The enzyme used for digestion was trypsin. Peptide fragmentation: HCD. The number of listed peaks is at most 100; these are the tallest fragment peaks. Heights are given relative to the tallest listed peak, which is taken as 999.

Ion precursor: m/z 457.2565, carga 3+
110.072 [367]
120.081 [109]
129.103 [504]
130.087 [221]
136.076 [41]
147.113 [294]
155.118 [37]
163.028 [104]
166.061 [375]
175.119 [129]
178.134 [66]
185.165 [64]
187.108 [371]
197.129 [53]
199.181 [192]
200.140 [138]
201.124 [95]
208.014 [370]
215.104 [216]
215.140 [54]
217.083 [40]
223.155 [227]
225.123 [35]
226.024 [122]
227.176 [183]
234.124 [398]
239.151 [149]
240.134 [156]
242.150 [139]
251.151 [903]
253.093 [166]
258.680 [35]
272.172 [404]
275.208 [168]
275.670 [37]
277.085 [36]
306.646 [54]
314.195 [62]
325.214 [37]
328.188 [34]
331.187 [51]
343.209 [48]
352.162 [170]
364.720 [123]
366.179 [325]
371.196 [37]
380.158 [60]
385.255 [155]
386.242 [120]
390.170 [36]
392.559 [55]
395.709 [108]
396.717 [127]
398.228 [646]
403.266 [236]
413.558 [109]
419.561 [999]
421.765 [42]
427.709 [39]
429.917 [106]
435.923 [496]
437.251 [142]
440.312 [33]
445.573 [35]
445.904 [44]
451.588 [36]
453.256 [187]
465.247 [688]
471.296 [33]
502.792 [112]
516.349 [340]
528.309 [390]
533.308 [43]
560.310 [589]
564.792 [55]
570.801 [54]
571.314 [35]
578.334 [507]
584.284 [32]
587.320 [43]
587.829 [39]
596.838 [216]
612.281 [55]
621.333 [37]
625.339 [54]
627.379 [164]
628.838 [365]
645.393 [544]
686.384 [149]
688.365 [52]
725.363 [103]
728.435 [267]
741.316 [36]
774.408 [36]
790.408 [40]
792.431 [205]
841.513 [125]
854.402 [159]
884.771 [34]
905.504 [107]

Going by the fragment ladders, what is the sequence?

The uncharged mass of the precursor at m/z 457.2565 (3+) is 1368.748 Da.

y series from the C-terminal end, starting value H2O + H+ (19.018):
y1 147.113: +128.095 = K
y2 275.208: +128.095 = K
y3 403.266: +128.058 = Q
y4 516.349: +113.083 = L/I
y5 645.393: +129.044 = E
y6 792.431: +147.038 = M(+15.99)
y7 905.504: +113.073 = L/I
From the final y ion to the full peptide (MH+): 464.25 = a gap (residues unknown)

Starting from a proton (1.007), the b series reads from the N-terminus:
b2 251.151: +250.144 = a gap that may be H + L/I (this step gives no order)
b3 366.179: +115.028 = D
b4 465.247: +99.068 = V
b5 578.334: +113.087 = L/I
b6 725.363: +147.029 = M(+15.99)
b7 854.402: +129.039 = E

Result: [250.144]DVLM(+15.99)ELQKK, incomplete where a mass is shown. Mass does not tell L from I, so L stands for either.

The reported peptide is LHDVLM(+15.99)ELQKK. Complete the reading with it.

Gap 250.144 -> LH (250.143)
The peptide's calculated mass is 1368.744 Da.

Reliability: almost certain, 99%
Peak labels:
147.11 y1
275.21 y2
403.27 y3
516.35 y4
258.68 y4^2
645.39 y5
792.43 y6
396.72 y6^2
905.50 y7
453.26 y7^2
502.79 y8^2
560.31 y9^2
628.84 y10^2
419.56 y10^3
251.15 b2
366.18 b3
465.25 b4
578.33 b5
725.36 b6
854.40 b7
427.71 b7^2
129.10 y1-H2O
130.09 y1-NH3
385.26 y3-H2O
386.24 y3-NH3
627.38 y5-H2O
314.20 y5-H2O^2
728.44 y6-CH4SO
774.41 y6-H2O
364.72 y6-CH4SO^2
841.51 y7-CH4SO
528.31 y9-CH4SO^2
596.84 y10-CH4SO^2
790.41 b7-CH4SO
223.16 a2
437.25 a4
435.92 precursor-CH4SO^3
451.59 precursor-NH3^3
187.11 internal DV-CO
215.10 internal DV
242.15 internal LQ
253.09 internal HD
277.09 internal M(+15.99)E
328.19 internal DVL
352.16 internal HDV
390.17 internal LM(+15.99)E
110.07 immonium H